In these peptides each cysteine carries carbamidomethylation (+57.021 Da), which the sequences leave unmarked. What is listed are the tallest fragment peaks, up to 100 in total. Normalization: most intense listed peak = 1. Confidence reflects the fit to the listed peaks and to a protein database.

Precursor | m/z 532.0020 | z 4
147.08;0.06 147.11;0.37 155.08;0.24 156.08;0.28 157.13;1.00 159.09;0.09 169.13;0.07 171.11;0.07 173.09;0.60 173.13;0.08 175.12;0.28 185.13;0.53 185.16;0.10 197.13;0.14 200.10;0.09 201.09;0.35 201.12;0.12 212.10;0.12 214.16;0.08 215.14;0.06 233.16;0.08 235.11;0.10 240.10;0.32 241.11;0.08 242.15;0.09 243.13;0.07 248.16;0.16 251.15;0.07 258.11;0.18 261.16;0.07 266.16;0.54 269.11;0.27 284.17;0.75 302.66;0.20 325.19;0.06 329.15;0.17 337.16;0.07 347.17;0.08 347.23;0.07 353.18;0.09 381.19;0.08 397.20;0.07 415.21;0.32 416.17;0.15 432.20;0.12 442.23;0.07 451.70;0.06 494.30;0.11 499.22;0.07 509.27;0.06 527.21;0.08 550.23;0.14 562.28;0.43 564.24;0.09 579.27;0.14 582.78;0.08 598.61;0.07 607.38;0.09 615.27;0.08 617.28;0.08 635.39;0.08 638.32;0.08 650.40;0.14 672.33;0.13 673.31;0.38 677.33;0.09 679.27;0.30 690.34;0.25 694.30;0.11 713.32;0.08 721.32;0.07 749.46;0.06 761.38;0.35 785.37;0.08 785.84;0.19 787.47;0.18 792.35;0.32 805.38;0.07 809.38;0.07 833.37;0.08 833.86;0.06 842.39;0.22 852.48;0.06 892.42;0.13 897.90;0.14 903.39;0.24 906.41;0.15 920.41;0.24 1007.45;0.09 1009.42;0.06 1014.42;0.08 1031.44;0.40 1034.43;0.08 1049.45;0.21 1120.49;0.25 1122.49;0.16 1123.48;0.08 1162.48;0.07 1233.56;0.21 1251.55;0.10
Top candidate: LAEQIERYDDMAQFMHK (very high)
Theoretical neutral mass: 2123.9768 Da
Precursor error: +1.0 ppm
Share of listed intensity explained: 42%
Bonds covered: 13 of 16
Species: Echinococcus multilocularis
Observed mass: 2123.979 Da
Residues whose order the peaks leave open: L1-A2, R7-D9
Fragment matches: [(147.11, "y1"), (157.13, "a2"), (185.13, "b2"), (266.16, "y2-H2O"), (284.17, "y2"), (329.15, "internal-AEQ"), (337.16, "y5-NH3++"), (347.17, "internal-AQF"), (381.19, "y6++"), (397.20, "y3-H2O"), (415.21, "y3"), (442.23, "b4"), (550.23, "internal-RYDD"), (562.28, "y4"), (564.24, "internal-ERYD"), (673.31, "y5-NH3"), (690.34, "y5"), (721.32, "y11++"), (761.38, "y6"), (785.84, "y12++"), (833.37, "y13-H2O++"), (833.86, "y13-NH3++"), (842.39, "y13++"), (892.42, "y7"), (897.90, "y14-NH3++"), (906.41, "y14++"), (1007.45, "y8"), (1233.56, "b10")]

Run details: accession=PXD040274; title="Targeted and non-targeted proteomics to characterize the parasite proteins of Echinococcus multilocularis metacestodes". Organism of origin: Echinococcus multilocularis. Sample details: material: metacestode vesicle tissue; method: nanoLC C18, Q Exactive, data-dependent label-free. Protein cleavage by trypsin. The peptide ions were fragmented by HCD.